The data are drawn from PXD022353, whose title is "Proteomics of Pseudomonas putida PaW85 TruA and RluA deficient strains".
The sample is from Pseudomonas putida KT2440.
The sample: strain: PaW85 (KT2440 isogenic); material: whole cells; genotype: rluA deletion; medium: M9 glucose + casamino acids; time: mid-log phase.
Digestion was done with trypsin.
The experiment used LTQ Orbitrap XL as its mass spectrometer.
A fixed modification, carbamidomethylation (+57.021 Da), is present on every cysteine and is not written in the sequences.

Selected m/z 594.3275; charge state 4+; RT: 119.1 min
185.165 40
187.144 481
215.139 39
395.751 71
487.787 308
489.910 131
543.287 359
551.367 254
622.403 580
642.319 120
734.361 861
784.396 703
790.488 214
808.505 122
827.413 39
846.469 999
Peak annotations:
- b8-H2O++, 395.751
- y13+++, 489.910
- y5, 543.287
- b5, 551.367
- b6, 622.403
- y11++, 642.319
- y13++, 734.361
- b8-H2O, 790.488
- b8, 808.505
- y15++, 827.413
Sequence: RALPLAVSVPSHCALMKPAAER (highly likely, 90%)
Mods: only the fixed ones; Formula: C103H176N32O28S2; Monoisotopic mass: 2373.2773 Da; Explained intensity: 52%; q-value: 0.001; Source protein: Malonyl CoA-acyl carrier protein transacylase (fabD, Q88LL7); Protein positions: 191-212; Protein's organism: Pseudomonas putida; Precursor neutral mass: 2373.281 Da; Order not fixed by the main ion series: R1-L5, P10-S11, H12-K17, P18-R22